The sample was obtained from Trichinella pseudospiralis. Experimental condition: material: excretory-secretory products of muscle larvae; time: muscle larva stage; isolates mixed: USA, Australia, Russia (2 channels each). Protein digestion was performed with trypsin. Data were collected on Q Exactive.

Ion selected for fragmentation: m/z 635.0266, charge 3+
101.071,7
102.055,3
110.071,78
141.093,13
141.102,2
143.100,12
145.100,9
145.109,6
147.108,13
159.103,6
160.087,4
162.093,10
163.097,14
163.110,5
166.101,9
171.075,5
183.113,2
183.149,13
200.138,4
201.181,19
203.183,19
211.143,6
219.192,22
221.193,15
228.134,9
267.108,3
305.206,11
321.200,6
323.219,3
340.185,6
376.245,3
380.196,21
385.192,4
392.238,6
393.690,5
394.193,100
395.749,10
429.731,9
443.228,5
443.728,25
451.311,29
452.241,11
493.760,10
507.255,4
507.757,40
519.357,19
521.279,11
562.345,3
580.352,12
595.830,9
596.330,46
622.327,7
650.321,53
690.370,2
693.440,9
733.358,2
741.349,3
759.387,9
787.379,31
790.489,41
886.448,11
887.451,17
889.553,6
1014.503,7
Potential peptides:
- [iTRAQ8plex]-SEEHVQVPLEK[iTRAQ8plex], probability 99%
Matched intensity: 59% | Species: Trichinella pseudospiralis
Labelled peaks: 101.07 [imm(Q)], 102.06 [imm(E)], 110.07 [imm(H)], 183.15 [int(PL-28)], 200.14 [int(VQ-28)], 211.14 [int(PL)], 228.13 [int(VQ)], 267.11 [int(EH)], 340.19 [int(PLE)], 385.19 [b4-18^2], 392.24 [b1], 394.19 [b4^2], 395.75 [y4^2], 443.73 [b5^2], 451.31 [y1], 507.76 [b6^2], 521.28 [b2], 562.35 [y2-18], 580.35 [y2], 622.33 [a3], 650.32 [b3], 693.44 [y3], 759.39 [a4], 787.38 [b4], 790.49 [y4], 886.45 [b5], 889.55 [y5], 1014.50 [b6]